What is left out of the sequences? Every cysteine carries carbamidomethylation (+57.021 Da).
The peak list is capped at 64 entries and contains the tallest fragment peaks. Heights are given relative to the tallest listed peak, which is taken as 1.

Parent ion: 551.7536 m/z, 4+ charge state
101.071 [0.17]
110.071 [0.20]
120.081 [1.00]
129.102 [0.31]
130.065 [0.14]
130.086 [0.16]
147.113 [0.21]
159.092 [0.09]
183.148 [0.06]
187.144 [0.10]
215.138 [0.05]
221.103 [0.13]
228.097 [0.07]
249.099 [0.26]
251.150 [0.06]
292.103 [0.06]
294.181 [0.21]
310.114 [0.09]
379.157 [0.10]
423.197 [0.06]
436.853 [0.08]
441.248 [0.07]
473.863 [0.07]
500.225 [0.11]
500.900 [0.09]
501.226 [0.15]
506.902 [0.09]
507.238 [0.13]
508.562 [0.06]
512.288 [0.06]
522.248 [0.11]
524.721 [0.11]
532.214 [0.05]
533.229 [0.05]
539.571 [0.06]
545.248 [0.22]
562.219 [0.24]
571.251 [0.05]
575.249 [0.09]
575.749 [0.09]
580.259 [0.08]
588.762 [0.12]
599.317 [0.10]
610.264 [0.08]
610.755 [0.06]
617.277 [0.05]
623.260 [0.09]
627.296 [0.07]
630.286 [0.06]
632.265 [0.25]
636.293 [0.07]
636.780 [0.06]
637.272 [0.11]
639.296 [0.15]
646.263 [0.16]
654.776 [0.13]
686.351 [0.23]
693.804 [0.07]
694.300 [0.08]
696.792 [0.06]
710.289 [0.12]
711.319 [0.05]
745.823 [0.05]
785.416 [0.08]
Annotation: none
Sequence: unassigned
Observed mass: 2202.985 Da

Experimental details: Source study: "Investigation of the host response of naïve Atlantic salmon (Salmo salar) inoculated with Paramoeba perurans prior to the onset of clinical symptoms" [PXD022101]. Sample source (organism): Salmo salar. Protein digestion was performed with trypsin. Peptides were fragmented with HCD and the spectra were recorded on Q Exactive.